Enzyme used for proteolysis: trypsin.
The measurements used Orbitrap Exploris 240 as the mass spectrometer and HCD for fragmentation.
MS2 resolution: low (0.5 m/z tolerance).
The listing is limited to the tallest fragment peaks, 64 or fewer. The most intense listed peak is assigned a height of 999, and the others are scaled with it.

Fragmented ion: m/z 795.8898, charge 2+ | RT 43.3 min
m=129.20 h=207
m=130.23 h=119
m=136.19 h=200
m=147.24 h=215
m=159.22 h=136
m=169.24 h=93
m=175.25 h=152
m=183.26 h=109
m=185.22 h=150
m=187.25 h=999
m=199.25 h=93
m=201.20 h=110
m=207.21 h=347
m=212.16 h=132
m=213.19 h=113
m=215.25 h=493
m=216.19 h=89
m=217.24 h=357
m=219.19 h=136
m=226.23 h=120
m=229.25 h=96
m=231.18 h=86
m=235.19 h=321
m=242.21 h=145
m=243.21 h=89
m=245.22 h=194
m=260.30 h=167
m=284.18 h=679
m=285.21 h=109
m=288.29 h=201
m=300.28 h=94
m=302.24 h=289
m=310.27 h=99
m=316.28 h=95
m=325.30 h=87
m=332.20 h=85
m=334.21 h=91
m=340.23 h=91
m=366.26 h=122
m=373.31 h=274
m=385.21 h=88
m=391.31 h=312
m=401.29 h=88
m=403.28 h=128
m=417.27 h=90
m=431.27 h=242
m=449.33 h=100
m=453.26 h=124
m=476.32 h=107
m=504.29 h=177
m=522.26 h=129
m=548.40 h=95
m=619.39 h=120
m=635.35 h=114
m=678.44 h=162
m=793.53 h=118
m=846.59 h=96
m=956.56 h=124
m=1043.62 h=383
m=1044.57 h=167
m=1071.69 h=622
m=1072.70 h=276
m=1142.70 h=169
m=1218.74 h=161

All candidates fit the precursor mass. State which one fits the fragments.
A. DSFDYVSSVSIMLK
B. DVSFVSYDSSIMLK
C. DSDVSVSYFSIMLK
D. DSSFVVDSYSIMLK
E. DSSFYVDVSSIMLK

The answer is B. How many b and y ions match? 4 for A, 15 for B, 5 for C, 6 for D and 5 for E.

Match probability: 0.99
Assignments: 129.20 (y1-H2O) | 136.19 (imm(Y)) | 147.24 (y1) | 187.25 (a2) | 215.25 (b2) | 242.21 (y2-H2O) | 260.30 (y2) | 284.18 (b3-H2O) | 302.24 (b3) | 373.31 (y3-H2O) | 391.31 (y3) | 431.27 (b4-H2O) | 449.33 (b4) | 504.29 (y4) | 548.40 (b5) | 635.35 (b6) | 678.44 (y6) | 793.53 (y7) | 956.56 (y8) | 1043.62 (y9) | 1044.57 (y9 iso1) | 1142.70 (y10)